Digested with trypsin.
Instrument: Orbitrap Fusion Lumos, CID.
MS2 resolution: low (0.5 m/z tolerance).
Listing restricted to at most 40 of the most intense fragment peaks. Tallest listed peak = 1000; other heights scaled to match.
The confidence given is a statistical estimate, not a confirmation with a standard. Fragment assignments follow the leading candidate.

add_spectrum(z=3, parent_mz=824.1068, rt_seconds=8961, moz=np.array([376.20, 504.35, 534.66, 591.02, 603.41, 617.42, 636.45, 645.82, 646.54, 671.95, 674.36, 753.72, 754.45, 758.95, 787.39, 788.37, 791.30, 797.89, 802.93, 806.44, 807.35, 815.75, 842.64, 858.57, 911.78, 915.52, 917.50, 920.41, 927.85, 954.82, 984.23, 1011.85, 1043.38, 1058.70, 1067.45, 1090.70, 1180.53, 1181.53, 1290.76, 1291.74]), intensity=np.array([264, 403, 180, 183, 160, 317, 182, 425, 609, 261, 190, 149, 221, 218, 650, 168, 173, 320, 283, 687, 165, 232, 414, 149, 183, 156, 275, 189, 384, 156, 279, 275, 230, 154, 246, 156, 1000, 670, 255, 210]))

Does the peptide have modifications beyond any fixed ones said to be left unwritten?
Affirmative: a TMT 6/10/11-plex tag on the N-terminus, carbamidomethylation on C1, carbamidomethylation on C4 and a TMT 6/10/11-plex tag on K17.

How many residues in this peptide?
17 amino acid residues.

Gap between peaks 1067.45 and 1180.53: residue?
It works out to 113.08, which fits leucine or isoleucine (L/I) (residue mass 113.08).

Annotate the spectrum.
y(1) = 376.20, y(2) = 504.35, y(3) = 617.42, y(5) = 787.39, y(9) = 1290.76, y(9)++ = 645.82, b(6) = 920.41, b(7) = 1067.45, b(8) = 1180.53, b(8)++ = 591.02, b(12)++ = 842.64, b(14)++ = 927.85, b(15)++ = 984.23, y(6)-NH3 = 917.50, b(4)-H2O = 674.36, y(5) isotope = 788.37, b(8) isotope = 1181.53, y(9) isotope = 1291.74

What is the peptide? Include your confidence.
- [+229.1629]-C[+57.0215]AAC[+57.0215]DLFIPMQFGIIQK[+229.1629] (99%)

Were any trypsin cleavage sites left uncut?
The peptide contains none.

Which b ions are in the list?
b6, b7, b8, b12, b14 and b15.

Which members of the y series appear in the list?
y1, y2, y3, y5 and y9.